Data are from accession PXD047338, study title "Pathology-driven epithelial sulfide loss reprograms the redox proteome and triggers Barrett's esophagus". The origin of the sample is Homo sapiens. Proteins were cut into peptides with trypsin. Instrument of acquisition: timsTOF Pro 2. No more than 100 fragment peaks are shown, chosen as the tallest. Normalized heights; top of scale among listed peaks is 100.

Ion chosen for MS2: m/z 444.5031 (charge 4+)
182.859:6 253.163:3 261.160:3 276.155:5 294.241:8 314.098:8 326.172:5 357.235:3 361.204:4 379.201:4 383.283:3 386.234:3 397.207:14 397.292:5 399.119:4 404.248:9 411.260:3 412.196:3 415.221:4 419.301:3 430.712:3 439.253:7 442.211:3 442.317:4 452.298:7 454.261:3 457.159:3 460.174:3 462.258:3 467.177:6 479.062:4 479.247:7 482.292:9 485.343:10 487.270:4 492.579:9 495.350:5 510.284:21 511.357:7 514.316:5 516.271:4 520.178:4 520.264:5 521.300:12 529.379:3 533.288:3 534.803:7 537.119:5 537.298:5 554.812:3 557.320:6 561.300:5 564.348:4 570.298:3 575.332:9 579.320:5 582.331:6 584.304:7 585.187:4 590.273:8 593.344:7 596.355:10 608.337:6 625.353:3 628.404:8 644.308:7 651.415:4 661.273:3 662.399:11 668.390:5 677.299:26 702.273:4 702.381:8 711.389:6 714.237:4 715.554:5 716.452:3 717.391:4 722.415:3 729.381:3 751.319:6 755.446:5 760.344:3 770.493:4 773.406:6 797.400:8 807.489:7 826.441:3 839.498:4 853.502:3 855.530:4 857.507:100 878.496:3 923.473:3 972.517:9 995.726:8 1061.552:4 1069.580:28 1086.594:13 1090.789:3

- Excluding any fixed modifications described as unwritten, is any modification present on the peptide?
  Nope.

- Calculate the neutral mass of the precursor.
  Computed: 1773.983 Da. Method: (m/z − 1.00728) × 4.

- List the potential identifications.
  APLDIPVPDPVKEKEK - high

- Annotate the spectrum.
  y2 276.155, y3 404.248, y4 533.288, y7 857.507, y8 972.517, y9 1069.580, b4 397.207, b5 510.284, y3-H2O 386.234, y4-NH3 516.271, y7-H2O 839.498, b4-H2O 379.201, a5 482.292, internal-PLDI 439.253, internal-PVKE 454.261, internal-PDPVK 537.298

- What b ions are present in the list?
  b4 and b5.

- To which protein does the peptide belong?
  Proteasome activator complex subunit 1 (PSME1, Q06323), residues 59 to 74.